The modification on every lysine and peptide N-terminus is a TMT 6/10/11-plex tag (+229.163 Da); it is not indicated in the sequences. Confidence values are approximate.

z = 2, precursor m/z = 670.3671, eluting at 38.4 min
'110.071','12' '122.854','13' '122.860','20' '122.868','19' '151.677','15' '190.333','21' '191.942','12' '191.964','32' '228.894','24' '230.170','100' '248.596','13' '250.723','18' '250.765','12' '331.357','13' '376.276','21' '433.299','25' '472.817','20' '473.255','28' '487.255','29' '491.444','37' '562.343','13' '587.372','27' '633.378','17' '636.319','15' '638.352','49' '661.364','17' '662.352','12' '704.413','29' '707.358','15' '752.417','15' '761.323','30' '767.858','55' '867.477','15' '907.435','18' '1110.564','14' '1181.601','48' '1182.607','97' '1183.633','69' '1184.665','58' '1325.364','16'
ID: NEYAAEGK
Assignment confidence: firm
Competing matches: nothing close
Theoretical neutral mass: 1338.7185 Da; Matched intensity: 28%; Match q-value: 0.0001; Measured neutral mass: 1338.720 Da; Residues the ladder does not order: N1-E2
Interpreted peaks:
* 376.276 = y1 +K
* 433.299 = y2 +G
* 562.343 = y3 +E
* 633.378 = y4 +A
* 704.413 = y5 +A
* 867.477 = y6 +Y
* 473.255 = b2 +NE
* 636.319 = b3 +Y
* 707.358 = b4 +A
* 907.435 = b6 +AE
* 661.364 = precursor-H2O++
* 230.170 = intact tag

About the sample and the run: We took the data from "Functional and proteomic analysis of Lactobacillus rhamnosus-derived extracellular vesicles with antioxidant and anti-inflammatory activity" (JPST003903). In terms of species, the sample is from Lacticaseibacillus rhamnosus. Cleavage enzyme: trypsin. Method used for fragmentation: HCD.